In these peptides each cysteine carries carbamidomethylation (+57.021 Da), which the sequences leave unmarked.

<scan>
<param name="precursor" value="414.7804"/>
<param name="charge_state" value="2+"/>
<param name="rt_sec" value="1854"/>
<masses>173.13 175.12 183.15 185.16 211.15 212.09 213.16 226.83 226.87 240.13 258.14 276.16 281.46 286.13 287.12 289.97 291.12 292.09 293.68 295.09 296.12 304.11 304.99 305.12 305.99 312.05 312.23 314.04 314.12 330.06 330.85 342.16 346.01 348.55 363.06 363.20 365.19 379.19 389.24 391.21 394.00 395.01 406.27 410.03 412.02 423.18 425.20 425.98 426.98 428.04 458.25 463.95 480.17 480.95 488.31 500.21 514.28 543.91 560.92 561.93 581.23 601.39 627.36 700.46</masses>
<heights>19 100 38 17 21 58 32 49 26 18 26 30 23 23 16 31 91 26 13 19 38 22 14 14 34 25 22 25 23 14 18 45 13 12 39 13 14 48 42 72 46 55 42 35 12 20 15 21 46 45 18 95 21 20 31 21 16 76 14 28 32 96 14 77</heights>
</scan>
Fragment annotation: 211.15 = b2-NH3; 258.14 = y2-H2O; 276.16 = y2; 389.24 = y3; 406.27 = p-NH3++; 488.31 = y4; 601.39 = y5; 700.46 = y6
Match: KVLVIEK (0.99)
Modifications: none; Chemical formula: C39H73N9O10; Error: -2.2 ppm; Intensity explained: 17%; Cleavages seen: 5 of 6; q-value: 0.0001

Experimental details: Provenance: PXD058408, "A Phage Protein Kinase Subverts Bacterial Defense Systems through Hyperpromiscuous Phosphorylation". Sample source (organism): Escherichia coli. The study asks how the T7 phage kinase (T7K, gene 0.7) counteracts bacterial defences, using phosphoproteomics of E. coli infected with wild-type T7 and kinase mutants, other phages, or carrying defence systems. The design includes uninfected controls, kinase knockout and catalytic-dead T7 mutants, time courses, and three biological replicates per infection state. The protease used was trypsin. Method used for fragmentation: HCD.